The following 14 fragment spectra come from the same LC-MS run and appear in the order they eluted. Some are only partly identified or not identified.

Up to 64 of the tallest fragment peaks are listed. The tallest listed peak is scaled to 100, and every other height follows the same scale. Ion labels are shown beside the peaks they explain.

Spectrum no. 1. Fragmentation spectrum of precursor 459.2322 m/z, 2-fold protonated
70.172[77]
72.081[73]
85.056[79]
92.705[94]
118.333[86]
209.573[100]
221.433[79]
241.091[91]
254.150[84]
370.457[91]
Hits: none found

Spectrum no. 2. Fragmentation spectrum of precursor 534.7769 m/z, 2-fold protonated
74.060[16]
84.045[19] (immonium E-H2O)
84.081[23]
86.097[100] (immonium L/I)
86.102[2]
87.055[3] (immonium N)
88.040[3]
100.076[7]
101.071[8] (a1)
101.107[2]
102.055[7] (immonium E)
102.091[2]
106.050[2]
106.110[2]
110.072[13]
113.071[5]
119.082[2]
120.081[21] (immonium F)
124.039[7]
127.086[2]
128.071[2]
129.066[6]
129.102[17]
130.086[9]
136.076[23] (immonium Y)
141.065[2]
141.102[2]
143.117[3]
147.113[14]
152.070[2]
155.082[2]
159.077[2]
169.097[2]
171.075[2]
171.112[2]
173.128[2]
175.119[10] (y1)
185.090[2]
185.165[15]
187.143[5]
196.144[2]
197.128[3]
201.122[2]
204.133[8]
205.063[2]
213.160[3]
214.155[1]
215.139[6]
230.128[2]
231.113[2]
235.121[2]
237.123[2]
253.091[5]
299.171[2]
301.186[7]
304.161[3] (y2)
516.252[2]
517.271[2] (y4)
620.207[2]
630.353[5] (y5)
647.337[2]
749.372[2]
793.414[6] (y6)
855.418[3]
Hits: {"QFYINVER": "fair, 75%"}

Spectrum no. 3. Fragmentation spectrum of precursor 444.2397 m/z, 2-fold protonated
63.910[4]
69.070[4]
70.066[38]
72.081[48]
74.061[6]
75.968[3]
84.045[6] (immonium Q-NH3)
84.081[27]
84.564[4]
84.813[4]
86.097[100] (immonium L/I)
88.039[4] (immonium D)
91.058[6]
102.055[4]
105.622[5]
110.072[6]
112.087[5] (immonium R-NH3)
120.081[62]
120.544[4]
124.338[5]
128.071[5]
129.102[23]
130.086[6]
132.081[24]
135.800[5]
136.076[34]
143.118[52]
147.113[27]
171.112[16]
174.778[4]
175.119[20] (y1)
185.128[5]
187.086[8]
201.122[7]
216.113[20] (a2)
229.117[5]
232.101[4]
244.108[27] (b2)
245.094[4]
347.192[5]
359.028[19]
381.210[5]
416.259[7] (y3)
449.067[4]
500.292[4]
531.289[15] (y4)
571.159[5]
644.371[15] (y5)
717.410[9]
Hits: {"GWIDLQR": "tentative, 60%"}

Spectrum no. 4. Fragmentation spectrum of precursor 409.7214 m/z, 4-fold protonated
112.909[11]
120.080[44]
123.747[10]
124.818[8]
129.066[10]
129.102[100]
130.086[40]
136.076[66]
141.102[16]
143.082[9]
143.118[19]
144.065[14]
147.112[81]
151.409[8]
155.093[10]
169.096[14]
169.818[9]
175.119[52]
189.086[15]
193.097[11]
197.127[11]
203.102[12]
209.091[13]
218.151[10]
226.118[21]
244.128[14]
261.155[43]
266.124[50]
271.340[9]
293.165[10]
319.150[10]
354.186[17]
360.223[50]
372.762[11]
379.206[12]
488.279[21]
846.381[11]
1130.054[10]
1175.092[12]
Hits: unassigned

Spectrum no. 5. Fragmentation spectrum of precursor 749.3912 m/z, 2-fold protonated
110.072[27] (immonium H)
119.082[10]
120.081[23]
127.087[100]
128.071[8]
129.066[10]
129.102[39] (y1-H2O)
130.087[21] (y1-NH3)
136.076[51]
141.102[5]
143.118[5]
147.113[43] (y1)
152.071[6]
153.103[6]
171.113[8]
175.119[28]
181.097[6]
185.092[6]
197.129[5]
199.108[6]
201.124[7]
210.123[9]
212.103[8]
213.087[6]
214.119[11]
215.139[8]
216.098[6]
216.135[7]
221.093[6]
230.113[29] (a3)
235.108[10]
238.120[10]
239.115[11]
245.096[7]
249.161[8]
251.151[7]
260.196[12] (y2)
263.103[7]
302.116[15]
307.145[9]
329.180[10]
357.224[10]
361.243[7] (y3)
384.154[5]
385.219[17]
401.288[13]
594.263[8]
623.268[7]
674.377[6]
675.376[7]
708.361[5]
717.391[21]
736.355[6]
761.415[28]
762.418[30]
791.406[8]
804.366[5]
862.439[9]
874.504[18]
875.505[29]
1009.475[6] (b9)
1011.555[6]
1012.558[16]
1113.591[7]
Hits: {"DAAIHVWDTQTLK": "tentative, 40%", "HPRVC[Carbamidomethyl]GAVMETLK": "speculative, 15%"}
Different peptides fit this precursor.

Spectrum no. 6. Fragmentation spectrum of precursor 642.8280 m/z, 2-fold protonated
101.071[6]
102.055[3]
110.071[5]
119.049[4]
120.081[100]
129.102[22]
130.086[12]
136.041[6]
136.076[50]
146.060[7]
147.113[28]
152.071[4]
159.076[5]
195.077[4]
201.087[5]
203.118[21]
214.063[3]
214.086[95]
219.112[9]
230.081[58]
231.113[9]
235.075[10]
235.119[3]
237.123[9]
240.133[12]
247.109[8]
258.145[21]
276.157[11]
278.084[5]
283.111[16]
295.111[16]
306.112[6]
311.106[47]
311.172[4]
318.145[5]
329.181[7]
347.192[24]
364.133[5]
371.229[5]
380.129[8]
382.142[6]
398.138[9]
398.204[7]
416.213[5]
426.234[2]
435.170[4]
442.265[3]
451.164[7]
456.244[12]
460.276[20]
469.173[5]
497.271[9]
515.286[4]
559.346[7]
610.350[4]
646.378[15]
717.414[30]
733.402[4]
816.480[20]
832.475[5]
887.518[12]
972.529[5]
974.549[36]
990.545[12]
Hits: unidentified

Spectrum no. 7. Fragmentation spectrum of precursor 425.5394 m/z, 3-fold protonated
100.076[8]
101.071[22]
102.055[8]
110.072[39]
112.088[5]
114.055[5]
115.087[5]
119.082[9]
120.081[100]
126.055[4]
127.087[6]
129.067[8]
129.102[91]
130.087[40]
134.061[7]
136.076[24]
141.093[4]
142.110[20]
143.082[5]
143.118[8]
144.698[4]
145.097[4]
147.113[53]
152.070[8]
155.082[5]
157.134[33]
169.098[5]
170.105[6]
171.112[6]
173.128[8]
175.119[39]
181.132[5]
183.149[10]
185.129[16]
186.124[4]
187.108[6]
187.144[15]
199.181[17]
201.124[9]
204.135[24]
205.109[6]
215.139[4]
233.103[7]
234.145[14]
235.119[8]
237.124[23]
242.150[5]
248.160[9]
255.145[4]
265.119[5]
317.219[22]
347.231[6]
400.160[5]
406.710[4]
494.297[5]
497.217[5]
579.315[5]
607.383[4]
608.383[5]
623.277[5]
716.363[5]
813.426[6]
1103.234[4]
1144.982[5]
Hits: unidentified

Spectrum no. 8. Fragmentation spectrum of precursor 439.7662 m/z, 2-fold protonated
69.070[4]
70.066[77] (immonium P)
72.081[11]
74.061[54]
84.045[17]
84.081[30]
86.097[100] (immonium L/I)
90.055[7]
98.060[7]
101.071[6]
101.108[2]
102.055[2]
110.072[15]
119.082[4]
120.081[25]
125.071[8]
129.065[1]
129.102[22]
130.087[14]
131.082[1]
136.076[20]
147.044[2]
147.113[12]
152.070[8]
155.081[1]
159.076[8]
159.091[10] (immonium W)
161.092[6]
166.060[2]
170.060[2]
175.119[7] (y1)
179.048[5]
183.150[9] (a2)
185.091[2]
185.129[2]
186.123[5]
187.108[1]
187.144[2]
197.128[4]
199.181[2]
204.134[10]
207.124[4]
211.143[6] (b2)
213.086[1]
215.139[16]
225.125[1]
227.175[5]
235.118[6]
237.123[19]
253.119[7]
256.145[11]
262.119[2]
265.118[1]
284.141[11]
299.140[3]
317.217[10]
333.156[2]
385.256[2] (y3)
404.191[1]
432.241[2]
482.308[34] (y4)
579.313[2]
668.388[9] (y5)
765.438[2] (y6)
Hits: {"LPWPPLR": "tentative, 60%"}

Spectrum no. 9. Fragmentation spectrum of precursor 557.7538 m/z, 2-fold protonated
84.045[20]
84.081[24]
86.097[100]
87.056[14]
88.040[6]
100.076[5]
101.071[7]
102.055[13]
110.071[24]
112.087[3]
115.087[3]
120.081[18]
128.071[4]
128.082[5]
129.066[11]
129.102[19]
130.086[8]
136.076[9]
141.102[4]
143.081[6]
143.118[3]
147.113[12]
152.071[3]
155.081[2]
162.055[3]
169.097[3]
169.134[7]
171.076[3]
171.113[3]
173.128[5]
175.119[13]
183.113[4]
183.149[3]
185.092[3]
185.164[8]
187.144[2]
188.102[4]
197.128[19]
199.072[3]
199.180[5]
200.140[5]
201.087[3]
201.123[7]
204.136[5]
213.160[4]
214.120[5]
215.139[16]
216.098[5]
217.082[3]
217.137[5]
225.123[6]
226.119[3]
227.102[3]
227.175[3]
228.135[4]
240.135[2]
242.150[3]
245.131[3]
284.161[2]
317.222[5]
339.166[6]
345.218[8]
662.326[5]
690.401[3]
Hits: not identified

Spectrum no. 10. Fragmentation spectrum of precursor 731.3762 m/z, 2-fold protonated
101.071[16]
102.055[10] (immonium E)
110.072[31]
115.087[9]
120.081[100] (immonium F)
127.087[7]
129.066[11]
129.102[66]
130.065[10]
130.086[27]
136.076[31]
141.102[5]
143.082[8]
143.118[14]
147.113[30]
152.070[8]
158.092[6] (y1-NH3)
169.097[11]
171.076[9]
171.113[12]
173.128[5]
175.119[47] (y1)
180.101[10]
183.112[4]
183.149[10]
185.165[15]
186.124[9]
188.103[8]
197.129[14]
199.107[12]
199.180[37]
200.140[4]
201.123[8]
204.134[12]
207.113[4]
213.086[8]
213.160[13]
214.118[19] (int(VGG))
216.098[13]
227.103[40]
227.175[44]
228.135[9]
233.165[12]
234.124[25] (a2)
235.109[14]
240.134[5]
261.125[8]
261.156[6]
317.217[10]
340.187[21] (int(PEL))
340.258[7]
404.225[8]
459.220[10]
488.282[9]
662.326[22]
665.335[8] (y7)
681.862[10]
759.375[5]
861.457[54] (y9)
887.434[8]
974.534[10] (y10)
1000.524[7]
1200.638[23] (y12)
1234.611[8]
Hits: {"NFPELPVGGATFGR": "tentative, 60%"}

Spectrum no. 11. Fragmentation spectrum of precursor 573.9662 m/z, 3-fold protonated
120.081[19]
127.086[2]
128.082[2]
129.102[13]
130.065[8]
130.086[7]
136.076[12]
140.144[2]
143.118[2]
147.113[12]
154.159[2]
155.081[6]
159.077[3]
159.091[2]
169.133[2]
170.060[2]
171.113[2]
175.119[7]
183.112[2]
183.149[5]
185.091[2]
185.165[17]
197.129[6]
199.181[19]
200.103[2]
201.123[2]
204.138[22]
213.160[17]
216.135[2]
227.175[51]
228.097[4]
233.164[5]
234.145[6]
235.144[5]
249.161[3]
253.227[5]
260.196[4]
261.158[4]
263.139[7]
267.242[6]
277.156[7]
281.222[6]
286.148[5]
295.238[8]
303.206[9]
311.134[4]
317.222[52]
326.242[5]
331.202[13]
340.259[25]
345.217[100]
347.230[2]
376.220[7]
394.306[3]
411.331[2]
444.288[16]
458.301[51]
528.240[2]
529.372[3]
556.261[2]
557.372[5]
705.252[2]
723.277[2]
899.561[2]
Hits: no reliable match

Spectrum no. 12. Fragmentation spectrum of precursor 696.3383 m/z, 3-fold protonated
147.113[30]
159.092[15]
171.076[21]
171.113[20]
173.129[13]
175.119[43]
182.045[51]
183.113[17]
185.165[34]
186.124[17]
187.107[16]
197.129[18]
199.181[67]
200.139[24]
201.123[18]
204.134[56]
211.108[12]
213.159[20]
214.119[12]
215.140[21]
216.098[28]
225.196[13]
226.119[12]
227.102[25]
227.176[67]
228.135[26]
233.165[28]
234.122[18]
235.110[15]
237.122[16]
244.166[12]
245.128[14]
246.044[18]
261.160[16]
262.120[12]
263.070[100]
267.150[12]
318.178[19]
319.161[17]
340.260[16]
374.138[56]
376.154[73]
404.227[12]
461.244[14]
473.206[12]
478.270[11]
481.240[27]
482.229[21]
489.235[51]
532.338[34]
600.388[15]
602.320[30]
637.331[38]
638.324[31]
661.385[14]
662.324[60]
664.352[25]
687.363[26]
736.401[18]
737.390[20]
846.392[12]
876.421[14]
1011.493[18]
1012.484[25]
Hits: no reliable match

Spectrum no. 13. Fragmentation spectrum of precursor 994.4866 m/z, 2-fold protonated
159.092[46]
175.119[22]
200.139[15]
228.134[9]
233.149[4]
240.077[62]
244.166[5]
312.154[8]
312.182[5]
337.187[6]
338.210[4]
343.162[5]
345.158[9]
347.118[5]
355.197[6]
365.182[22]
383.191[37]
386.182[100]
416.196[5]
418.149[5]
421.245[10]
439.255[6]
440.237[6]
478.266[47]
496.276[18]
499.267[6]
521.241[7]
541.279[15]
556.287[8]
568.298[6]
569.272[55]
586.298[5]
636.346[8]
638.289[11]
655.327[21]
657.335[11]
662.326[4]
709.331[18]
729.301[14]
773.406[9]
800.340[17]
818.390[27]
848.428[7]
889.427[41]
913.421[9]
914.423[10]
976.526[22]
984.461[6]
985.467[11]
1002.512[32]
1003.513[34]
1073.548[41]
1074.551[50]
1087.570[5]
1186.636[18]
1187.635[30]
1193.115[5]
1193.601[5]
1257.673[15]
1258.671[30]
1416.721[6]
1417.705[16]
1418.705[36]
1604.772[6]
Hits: unknown

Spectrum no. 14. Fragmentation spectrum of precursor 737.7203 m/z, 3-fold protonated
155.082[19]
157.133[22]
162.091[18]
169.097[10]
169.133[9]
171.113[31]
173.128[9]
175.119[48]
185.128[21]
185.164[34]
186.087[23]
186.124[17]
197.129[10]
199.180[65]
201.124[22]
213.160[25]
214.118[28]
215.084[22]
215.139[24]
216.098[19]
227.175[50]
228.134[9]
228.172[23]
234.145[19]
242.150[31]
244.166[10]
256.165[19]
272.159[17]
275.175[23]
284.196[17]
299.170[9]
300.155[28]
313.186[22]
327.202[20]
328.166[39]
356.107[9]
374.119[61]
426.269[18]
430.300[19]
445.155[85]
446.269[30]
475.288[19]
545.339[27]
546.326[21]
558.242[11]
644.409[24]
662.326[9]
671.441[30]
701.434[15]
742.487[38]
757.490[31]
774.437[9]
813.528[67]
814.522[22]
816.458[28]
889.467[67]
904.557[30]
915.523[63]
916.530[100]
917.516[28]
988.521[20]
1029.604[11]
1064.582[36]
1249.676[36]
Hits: unknown

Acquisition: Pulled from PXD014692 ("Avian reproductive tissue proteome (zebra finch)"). This sample is of Taeniopygia guttata origin. Experimental condition: run type: fraction series; extract: RIPA buffer protein extract, SDS-PAGE in-gel tryptic digest. The sample was digested using trypsin. Mass spectrometer: Q Exactive. Fragmentation method: HCD.